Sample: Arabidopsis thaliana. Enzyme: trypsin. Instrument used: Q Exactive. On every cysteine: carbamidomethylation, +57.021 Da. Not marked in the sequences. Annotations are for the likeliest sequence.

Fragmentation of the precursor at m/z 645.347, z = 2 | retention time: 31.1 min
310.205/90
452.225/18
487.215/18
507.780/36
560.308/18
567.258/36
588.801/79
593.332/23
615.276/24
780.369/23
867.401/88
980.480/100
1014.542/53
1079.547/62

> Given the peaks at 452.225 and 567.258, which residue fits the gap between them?
The gap comes to 115.033. The residue that fits is aspartate (D), residue mass 115.027.

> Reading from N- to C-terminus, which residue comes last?
The residue is histidine (H).

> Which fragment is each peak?
y4 452.225 | y5 567.258 | y7 780.369 | y8 867.401 | y9 980.480 | y10 1079.547 | y11++ 588.801

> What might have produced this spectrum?
1) IPVISNVDAQPH, probability 99%

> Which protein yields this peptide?
(thale cress) hypothetical protein (AN1_LOCUS9423, A0A5S9X2M9), residues 320 to 331 (other genes whose proteins hold it: 3).

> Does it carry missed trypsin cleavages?
No missed sites.

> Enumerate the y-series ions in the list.
y4, y5, y7, y8, y9, y10 and y11.